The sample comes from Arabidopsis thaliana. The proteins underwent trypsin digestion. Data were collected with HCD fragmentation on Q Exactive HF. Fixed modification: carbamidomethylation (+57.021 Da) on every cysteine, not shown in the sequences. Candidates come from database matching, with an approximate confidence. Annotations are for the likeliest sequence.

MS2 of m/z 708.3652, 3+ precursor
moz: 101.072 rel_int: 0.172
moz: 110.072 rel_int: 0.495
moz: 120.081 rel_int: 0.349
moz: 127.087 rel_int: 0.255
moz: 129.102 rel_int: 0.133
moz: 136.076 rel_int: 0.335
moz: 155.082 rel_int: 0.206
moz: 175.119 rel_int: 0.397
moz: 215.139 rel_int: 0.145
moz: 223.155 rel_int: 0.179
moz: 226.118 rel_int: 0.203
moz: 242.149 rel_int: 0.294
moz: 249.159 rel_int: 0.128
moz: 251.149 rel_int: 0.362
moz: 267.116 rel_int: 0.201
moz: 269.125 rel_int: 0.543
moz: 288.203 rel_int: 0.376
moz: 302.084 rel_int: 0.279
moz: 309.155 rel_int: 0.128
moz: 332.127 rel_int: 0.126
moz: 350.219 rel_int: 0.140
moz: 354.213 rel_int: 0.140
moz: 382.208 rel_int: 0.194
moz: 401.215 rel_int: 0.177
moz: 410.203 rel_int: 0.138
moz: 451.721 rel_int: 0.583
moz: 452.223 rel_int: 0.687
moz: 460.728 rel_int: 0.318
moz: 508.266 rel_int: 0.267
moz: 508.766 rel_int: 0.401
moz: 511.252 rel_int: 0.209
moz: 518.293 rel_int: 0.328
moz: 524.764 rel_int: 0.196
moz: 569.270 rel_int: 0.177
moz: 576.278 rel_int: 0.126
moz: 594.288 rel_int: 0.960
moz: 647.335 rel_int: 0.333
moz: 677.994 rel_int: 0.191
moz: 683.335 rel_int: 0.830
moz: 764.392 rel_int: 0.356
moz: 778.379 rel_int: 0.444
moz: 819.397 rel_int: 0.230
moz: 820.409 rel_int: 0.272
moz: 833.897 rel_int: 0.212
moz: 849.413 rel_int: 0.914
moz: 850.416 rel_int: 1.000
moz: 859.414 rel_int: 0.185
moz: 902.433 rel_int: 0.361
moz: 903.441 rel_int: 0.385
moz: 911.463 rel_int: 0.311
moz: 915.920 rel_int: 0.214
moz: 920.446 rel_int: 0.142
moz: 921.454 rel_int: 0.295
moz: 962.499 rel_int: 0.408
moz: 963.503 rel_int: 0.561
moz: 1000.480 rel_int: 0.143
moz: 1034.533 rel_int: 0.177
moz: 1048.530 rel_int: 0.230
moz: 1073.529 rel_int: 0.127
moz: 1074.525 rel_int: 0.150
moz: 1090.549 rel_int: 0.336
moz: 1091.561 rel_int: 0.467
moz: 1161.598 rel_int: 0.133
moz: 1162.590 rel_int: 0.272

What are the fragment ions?
175.119 (y1), 288.203 (y2), 518.293 (y4), 647.335 (y5), 778.379 (y6), 849.413 (y7), 962.499 (y8), 1090.549 (y9), 251.149 (b2), 350.219 (b3), 594.288 (b5), 819.397 (b7), 410.203 (b7++), 920.446 (b8), 460.728 (b8++), 1161.598 (b10), 1073.529 (y9-NH3), 576.278 (b5-H2O), 902.433 (b8-H2O), 451.721 (b8-H2O++), 508.266 (b9-H2O++), 223.155 (a2), 215.139 (int. TL), 226.118 (int. PQ), 242.149 (int. LQ), 332.127 (int. AME), 101.072 (imm(Q)), 110.072 (imm(H)), 850.416 (y7 iso1), 903.441 (b8-H2O iso1), 1074.525 (y9-NH3 iso1)

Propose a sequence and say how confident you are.
HLVEDPQTLQIAMETEIR, 99%

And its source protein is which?
E3 ubiquitin-protein ligase UPL1 (UPL1, Q8GY23), residues 1621 to 1638 (shared; other genes: 9).

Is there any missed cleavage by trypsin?
Count: 0.